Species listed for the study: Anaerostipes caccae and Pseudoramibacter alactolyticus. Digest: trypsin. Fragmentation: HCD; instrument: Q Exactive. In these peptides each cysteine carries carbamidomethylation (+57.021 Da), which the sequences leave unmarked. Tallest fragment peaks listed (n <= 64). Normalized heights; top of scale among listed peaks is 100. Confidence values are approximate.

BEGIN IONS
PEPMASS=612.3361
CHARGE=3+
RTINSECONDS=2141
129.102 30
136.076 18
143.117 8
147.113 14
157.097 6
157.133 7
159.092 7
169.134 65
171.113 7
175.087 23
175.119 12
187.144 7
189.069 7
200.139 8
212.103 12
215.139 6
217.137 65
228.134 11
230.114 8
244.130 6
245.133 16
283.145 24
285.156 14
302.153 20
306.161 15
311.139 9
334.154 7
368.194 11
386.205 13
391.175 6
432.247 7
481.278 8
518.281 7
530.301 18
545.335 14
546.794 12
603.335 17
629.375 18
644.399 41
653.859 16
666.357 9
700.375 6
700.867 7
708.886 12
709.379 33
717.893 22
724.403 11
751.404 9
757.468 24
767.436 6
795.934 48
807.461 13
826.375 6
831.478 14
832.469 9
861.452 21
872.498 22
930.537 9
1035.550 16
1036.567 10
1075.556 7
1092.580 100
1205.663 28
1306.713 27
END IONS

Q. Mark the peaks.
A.
ion	m/z
y9	1092.580
a2	217.137
y14++	795.934
y12-NH3++	709.379
internal GV-CO	129.102
y10	1205.663
y11	1306.713
y6	757.468
y12++	717.893
y7	872.498
y15++	861.452
b3	302.153
y5	629.375
y4	530.301
Imm-Y	136.076
y10++	603.335
y11++	653.859
y8	1035.550
b2	245.133
internal GVQ	285.156
internal GVQT	386.205
y9++	546.794
y12-H2O++	708.886
y1	175.119
internal QT-H2O	212.103
internal VQ	228.134
internal IG-CO	143.117
internal QT	230.114
internal VQ-CO	200.139
internal TI-CO	187.144
internal IG	171.113
y8++	518.281
internal MG	189.069
y9-NH3	1075.556
internal DK	244.130
internal TI	215.139
internal GV	157.097

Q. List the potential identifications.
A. IMGVQTIGYDKVNQLR
Match confidence: firm
Other possibilities: n/a

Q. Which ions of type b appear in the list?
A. b2 and b3.